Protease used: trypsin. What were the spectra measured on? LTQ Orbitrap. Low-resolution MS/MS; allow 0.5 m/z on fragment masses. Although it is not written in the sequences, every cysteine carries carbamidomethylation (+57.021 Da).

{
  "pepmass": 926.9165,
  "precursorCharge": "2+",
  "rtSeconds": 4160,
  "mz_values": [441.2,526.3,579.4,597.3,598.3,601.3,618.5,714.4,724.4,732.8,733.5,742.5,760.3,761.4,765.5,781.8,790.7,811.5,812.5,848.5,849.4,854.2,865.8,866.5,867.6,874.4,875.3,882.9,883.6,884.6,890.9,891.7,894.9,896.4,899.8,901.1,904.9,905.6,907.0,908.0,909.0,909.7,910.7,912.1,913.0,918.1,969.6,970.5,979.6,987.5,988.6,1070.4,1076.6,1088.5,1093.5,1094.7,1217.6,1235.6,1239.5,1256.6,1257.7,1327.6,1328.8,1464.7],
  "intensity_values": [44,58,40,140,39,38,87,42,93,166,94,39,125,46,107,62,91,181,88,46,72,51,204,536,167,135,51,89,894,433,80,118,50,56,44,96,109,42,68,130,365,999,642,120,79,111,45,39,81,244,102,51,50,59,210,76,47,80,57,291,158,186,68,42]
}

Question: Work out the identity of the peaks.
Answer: b4 at 526.3, b5-H2O at 579.4, b5 at 597.3, b5 13C at 598.3, y5-NH3 at 601.3, y5 at 618.5, b6-H2O at 742.5, b6 at 760.3, b6 13C at 761.4, y6 at 765.5, y13(2+) at 790.7, y7-H2O at 848.5, y7-NH3 at 849.4, y7 at 866.5, y7 13C at 867.6, b7 at 874.4, b7 13C at 875.3, y14(2+) at 883.6, precursor-H2O(2+) at 918.1, b8-H2O at 969.6, y8 at 979.6, b8 at 987.5, b8 13C at 988.6, b9-H2O at 1070.4, y9-NH3 at 1076.6, b9 at 1088.5, y9 at 1093.5, y9 13C at 1094.7, b10-H2O at 1217.6, b10 at 1235.6, y10-NH3 at 1239.5, y10 at 1256.6, y10 13C at 1257.7, y11 at 1327.6, y12 at 1464.7

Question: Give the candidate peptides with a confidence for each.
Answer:
#1 SWDHAYNITFNNQDK (confidence 0.99)

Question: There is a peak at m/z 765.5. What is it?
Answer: m/z: 765.5 | Ion: y6 | Description: the last 6 residues (FNNQDK), charge 1+

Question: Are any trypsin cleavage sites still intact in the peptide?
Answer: No.

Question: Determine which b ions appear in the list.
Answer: b4, b5, b6, b7, b8, b9 and b10.

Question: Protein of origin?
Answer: DNA-directed RNA polymerase III subunit RPC1 (RPO31, P04051), residues 938 to 952.